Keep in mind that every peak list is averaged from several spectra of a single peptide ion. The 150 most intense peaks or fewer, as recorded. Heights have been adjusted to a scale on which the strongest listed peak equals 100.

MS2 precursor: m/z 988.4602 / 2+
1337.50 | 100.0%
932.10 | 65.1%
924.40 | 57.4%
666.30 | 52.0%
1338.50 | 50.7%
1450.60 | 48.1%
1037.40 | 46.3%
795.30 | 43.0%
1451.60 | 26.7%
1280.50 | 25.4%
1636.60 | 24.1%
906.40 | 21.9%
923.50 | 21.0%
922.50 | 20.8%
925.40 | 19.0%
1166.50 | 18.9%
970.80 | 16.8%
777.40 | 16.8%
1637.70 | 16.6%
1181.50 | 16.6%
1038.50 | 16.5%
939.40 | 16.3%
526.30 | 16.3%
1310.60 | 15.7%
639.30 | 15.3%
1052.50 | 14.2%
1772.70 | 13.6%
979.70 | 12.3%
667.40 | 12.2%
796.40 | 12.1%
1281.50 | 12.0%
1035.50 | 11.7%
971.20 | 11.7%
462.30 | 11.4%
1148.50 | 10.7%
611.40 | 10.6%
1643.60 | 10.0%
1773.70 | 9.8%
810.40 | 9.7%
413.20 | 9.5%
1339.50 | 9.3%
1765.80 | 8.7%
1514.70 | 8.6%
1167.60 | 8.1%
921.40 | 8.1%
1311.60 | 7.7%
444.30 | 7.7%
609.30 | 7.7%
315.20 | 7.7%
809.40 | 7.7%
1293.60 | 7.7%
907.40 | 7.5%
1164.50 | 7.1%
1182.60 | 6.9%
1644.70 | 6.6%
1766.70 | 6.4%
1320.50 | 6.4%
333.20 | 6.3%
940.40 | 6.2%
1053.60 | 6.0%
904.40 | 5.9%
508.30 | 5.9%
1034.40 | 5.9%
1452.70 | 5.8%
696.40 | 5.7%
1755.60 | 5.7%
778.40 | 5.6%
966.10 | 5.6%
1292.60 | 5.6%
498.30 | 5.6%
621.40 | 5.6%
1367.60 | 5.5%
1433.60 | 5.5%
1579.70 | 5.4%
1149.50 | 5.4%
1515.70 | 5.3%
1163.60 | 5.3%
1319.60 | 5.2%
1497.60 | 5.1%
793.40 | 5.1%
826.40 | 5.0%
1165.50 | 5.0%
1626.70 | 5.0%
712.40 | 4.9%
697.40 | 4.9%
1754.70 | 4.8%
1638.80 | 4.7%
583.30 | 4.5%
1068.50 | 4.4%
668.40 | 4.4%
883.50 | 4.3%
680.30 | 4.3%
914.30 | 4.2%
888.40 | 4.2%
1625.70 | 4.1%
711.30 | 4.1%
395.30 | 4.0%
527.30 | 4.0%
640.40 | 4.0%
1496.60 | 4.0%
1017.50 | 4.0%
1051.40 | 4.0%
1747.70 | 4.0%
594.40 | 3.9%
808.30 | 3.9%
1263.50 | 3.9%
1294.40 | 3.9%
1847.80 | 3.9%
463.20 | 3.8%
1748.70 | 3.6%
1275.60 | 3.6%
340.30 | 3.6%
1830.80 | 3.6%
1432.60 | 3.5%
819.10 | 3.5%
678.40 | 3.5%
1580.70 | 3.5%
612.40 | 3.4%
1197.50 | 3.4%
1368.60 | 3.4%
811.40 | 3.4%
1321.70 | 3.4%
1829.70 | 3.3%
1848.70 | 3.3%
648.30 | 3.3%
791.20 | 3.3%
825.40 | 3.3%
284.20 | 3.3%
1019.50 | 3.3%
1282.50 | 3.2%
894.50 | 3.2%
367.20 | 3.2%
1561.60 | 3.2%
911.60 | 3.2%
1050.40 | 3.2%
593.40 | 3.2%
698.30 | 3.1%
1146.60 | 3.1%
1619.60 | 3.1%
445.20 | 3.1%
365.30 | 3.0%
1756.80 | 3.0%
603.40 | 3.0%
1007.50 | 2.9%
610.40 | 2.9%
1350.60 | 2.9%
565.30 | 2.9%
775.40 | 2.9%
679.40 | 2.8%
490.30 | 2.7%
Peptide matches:
#1 LPEGELGNEIEEGFEEGK (prob. 99%)
Modified residues: none | Protein match: Eukaryotic translation initiation factor 5A-2 (tif51b, Q9UST4) | Protein positions: 128-145 | Species: Schizosaccharomyces pombe
What each peak is:
y(3): 333.20
y(4): 462.30
y(5): 609.30
y(6): 666.30
y(7): 795.30
y(8): 924.40
y(9): 1037.40
y(10): 1166.50
y(11): 1280.50
y(12): 1337.50
y(13): 1450.60
y(14): 1579.70
y(15): 1636.60
y(16): 1765.80
y(17) 2+: 932.10
b(5): 526.30
b(6): 639.30
b(7): 696.40
b(8): 810.40
b(9): 939.40
b(10): 1052.50
b(11): 1181.50
b(12): 1310.60
b(13): 1367.60
b(14): 1514.70
b(15): 1643.60
b(16): 1772.70
b(17): 1829.70
y(3)-H2O: 315.20
y(6)-H2O: 648.30
y(8)-H2O: 906.40
y(9)-H2O: 1019.50
y(10)-H2O: 1148.50
y(11)-NH3: 1263.50
y(12)-H2O: 1319.60
y(12)-NH3: 1320.50
y(13)-H2O: 1432.60
y(13)-NH3: 1433.60
y(14)-H2O: 1561.60
y(16)-H2O: 1747.70
b(7)-H2O: 678.40
b(8)-NH3: 793.40
b(9)-H2O: 921.40
b(10)-H2O: 1034.40
b(10)-NH3: 1035.50
b(11)-H2O: 1163.60
b(11)-NH3: 1164.50
b(12)-H2O: 1292.60
b(12)-NH3: 1293.60
b(13)-NH3: 1350.60
b(14)-H2O: 1496.60
b(14)-NH3: 1497.60
b(15)-H2O: 1625.70
b(15)-NH3: 1626.70
b(16)-H2O: 1754.70
a(5): 498.30
a(6): 611.40
p-H2O 2+: 979.70
y(4) isotope: 463.20
b(5) isotope: 527.30
y(5) isotope: 610.40
b(6) isotope: 640.40
y(6) isotope: 667.40
y(7) isotope: 796.40
b(8) isotope: 811.40
y(8) isotope: 925.40
b(9) isotope: 940.40
y(9) isotope: 1038.50
b(10) isotope: 1053.60
b(11)-NH3 isotope: 1165.50
y(10) isotope: 1167.60
b(11) isotope: 1182.60
y(11) isotope: 1281.50
b(12)-NH3 isotope: 1294.40
b(12) isotope: 1311.60
y(12)-NH3 isotope: 1321.70
y(12) isotope: 1338.50
b(13) isotope: 1368.60
y(13) isotope: 1451.60
b(14) isotope: 1515.70
y(14) isotope: 1580.70
y(15) isotope: 1637.70
b(15) isotope: 1644.70
y(16) isotope: 1766.70
b(16) isotope: 1773.70
b(17) isotope: 1830.80

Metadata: Taxon: Schizosaccharomyces pombe. The experiment used CID for fragmentation. Fragment tolerance: 0.5 m/z.